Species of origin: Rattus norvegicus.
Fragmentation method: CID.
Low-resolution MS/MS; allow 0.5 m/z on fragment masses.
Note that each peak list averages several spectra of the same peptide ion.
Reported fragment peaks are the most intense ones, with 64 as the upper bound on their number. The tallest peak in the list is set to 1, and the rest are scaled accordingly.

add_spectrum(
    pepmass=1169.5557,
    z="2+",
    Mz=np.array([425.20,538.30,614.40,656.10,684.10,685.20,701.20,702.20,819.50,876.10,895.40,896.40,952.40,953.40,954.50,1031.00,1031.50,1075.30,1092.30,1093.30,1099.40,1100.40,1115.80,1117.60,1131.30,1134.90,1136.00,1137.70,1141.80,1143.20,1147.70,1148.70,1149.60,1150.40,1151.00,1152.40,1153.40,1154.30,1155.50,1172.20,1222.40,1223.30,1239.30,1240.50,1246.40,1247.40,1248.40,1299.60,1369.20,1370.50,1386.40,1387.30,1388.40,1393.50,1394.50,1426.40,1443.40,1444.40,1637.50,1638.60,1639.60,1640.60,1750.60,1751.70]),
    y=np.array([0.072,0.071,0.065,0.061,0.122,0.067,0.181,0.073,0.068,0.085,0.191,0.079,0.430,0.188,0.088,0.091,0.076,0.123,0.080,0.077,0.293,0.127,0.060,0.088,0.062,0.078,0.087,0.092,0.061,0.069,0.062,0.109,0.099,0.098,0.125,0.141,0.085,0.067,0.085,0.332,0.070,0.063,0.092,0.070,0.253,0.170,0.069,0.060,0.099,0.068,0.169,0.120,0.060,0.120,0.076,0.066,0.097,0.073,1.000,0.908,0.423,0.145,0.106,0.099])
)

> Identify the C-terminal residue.
It is arginine (R).

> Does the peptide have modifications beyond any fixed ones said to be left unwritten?
Reportable modification: yes; oxidation on M14.

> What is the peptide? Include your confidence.
YNFYLPFFFFGPIM(+15.99)TFDR (prob. 0.99)

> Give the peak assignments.
538.30: y4
895.40: y7
952.40: y8
1099.40: y9
1246.40: y10
1393.50: y11
1637.50: y13
819.50: y13 2+
1750.60: y14
876.10: y14 2+
1031.00: y16 2+
425.20: b3
701.20: b5
1092.30: b8
1239.30: b9
1386.40: b10
1443.40: b11
684.10: b5-NH3
1075.30: b8-NH3
1222.40: b9-NH3
1426.40: b11-NH3
702.20: b5 M+1
896.40: y7 M+1
953.40: y8 M+1
1100.40: y9 M+1
1223.30: b9-NH3 M+1
1240.50: b9 M+1
1247.40: y10 M+1
1387.30: b10 M+1
1394.50: y11 M+1
1444.40: b11 M+1
1638.60: y13 M+1
1751.70: y14 M+1

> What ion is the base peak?
The ion at m/z 1637.50 is y13, corresponding to the last 13 residues (PFFFFGPIMTFDR), charge 1+.

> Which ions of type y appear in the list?
y4, y7, y8, y9, y10, y11, y13, y14 and y16.

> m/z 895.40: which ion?
It is y7 at m/z 895.40: the last 7 residues (PIMTFDR), charge 1+.